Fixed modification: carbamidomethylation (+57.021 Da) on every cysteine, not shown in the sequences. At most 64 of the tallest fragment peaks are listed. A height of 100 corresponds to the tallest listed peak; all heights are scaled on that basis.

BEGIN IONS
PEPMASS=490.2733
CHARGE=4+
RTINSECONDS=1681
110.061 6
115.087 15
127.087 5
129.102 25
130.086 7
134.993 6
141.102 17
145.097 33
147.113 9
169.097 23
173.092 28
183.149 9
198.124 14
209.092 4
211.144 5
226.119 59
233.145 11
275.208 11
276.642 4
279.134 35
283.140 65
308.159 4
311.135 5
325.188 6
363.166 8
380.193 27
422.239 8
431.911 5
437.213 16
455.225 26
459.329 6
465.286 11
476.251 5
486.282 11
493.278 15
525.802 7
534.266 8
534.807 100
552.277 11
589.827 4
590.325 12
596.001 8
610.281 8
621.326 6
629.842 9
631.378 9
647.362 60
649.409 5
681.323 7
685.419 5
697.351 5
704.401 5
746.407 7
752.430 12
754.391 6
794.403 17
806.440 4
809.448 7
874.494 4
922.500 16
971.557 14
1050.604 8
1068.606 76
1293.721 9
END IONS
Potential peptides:
1) ATPANPLPQPPKDGDAIKK (confidence 99%)
PTMs: none
Molecular formula: C87H144N24O27
Calculated monoisotopic mass: 1957.0633 Da
Backbone bonds with an ion: 13 of 18
Protein: Glycine receptor subunit alpha-2 (GLRA2, P23416)
Residues: 391-409
Species: Homo sapiens
Observed mass: 1957.064 Da
Peak identities: 129.10 is y1-H2O | 130.09 is y1-NH3 | 141.10 is int PA-CO | 145.10 is a2 | 147.11 is y1 | 169.10 is int PA | 173.09 is b2 | 183.15 is int PL-CO | 198.12 is int PQ-CO | 211.14 is int PL | 226.12 is int PQ | 275.21 is y2 | 283.14 is int PAN | 325.19 is int NPL | 380.19 is int PANP | 422.24 is int NPLP | 431.91 is y12³⁺ | 437.21 is b5-H2O | 455.23 is b5 | 459.33 is y4 | 486.28 is y9²⁺ | 493.28 is int PANPL | 525.80 is y10-H2O²⁺ | 534.27 is b6-H2O | 534.81 is y10²⁺ | 552.28 is b6 | 589.83 is y11-H2O²⁺ | 590.33 is y11-NH3²⁺ | 596.00 is y17³⁺ | 610.28 is int PPKDGD | 631.38 is y6 | 647.36 is y12²⁺ | 746.41 is y7 | 752.43 is y14²⁺ | 809.45 is y15²⁺ | 874.49 is y8 | 971.56 is y9 | 1050.60 is y10-H2O | 1068.61 is y10 | 1293.72 is y12

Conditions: Biological source: Homo sapiens. The digestion used trypsin. Tandem mass spectra were obtained by HCD.